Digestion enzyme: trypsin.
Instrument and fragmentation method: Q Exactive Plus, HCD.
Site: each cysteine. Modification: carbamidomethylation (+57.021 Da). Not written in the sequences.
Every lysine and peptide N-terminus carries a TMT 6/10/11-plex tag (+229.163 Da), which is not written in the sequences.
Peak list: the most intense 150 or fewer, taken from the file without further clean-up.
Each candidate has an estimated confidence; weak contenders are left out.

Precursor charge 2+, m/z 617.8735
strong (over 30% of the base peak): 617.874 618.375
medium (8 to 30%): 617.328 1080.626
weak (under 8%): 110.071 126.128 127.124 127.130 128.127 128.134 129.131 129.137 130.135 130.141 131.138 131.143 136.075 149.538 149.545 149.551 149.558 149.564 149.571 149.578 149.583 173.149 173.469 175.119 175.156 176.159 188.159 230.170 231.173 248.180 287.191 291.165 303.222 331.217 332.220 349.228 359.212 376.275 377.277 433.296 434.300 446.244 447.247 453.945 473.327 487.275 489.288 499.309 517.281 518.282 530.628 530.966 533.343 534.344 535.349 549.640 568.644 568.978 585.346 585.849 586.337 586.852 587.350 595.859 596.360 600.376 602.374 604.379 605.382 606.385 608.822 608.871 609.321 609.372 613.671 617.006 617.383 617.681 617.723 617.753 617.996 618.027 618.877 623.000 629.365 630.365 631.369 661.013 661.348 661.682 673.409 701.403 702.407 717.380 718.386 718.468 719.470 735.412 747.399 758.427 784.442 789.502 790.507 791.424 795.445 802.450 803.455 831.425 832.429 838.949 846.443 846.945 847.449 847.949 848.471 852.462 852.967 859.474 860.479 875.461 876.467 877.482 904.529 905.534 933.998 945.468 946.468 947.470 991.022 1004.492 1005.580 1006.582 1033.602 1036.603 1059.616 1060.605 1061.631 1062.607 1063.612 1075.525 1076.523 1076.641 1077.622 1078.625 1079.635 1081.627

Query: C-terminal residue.
K, that is, lysine.

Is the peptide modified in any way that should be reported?
Negative.

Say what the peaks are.
376.275 [y1], 433.296 [y2], 534.344 [y3], 605.382 [y4], 718.468 [y5], 789.502 [y6], 904.529 [y7], 331.217 [b1], 446.244 [b2], 517.281 [b3], 630.365 [b4], 701.403 [b5], 802.450 [b6], 859.474 [b7], 784.442 [b6-H2O], 303.222 [a1], 489.288 [a3], 602.374 [a4], 673.409 [a5], 608.871 [precursor-H2O²⁺], 617.874 [precursor²⁺], 230.170 [tag ion], 126.128 [reporter ion], 127.124 [reporter ion], 127.130 [reporter ion], 128.127 [reporter ion], 128.134 [reporter ion], 129.131 [reporter ion], 129.137 [reporter ion], 130.135 [reporter ion], 130.141 [reporter ion], 131.138 [reporter ion], 131.143 [reporter ion], 231.173 [tag ion iso1], 332.220 [b1 iso1], 377.277 [y1 iso1], 434.300 [y2 iso1], 447.247 [b2 iso1], 518.282 [b3 iso1], 535.349 [y3 iso1], 606.385 [y4 iso1], 609.372 [precursor-H2O²⁺ iso1], 618.375 [precursor²⁺ iso1], 618.877 [precursor²⁺ iso2], 631.369 [b4 iso1], 702.407 [b5 iso1], 719.470 [y5 iso1], 790.507 [y6 iso1], 803.455 [b6 iso1], 860.479 [b7 iso1], 905.534 [y7 iso1]

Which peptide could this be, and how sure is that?
TDALATGK [very high, 99%]